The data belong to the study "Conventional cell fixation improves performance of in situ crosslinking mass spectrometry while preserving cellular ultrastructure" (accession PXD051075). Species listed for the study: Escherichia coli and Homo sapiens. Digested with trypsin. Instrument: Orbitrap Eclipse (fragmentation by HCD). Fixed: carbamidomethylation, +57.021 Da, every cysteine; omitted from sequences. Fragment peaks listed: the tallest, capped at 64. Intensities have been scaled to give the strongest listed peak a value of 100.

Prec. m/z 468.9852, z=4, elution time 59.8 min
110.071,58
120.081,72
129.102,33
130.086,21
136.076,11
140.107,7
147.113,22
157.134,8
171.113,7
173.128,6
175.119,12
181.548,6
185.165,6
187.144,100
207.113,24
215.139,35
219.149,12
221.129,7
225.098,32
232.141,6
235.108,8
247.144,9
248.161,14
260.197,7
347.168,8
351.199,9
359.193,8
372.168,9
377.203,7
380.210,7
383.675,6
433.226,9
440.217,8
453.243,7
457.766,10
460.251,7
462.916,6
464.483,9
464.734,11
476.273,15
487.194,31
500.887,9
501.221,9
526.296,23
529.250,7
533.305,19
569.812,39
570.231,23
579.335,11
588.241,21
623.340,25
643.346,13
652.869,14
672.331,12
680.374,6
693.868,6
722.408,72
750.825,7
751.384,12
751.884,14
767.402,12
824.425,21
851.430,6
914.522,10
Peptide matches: {"HSFDTFSHQRPCLLK": "99%"}
Elemental formula: C83H125N25O23S | Calculated mass: 1871.9101 Da | Cleavages seen: 10 of 14 | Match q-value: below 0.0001 | Taxon: Homo sapiens | Observed mass: 1871.912 Da
Matched peaks:
110.071,58 = imm H
120.081,72 = imm F
129.102,33 = y1-18
130.086,21 = y1-17
136.076,11 = ?
140.107,7 = ?
147.113,22 = y1
157.134,8 = ?
171.113,7 = ?
173.128,6 = ?
175.119,12 = ?
181.548,6 = ?
185.165,6 = ?
187.144,100 = y3^2
207.113,24 = int. SF-28
215.139,35 = ?
219.149,12 = ?
221.129,7 = ?
225.098,32 = b2
232.141,6 = ?
235.108,8 = int. SF
247.144,9 = ?
248.161,14 = ?
260.197,7 = y2
347.168,8 = ?
351.199,9 = y8^3
359.193,8 = ?
372.168,9 = b3
377.203,7 = ?
380.210,7 = y9^3
383.675,6 = ?
433.226,9 = ?
440.217,8 = ?
453.243,7 = ?
457.766,10 = y7^2
460.251,7 = ?
462.916,6 = y11^3
464.483,9 = precursor-18^4
464.734,11 = precursor-18^4 M+1
476.273,15 = ?
487.194,31 = b4
500.887,9 = b12^3
501.221,9 = b12^3 M+1
526.296,23 = y8^2
529.250,7 = ?
533.305,19 = ?
569.812,39 = y9^2
570.231,23 = b5-18
579.335,11 = ?
588.241,21 = b5
623.340,25 = ?
643.346,13 = y10^2
652.869,14 = ?
672.331,12 = ?
680.374,6 = ?
693.868,6 = y11^2
722.408,72 = ?
750.825,7 = b12^2
751.384,12 = y12^2
751.884,14 = y12^2 M+1
767.402,12 = ?
824.425,21 = ?
851.430,6 = ?
914.522,10 = y7
Probably co-isolated: TIVFVETK (2+, m/z 468.77): b2 (215.139) | y2 (248.161) | y3 (377.203) | y4 (476.273) | y5 (623.340) | y6 (722.408)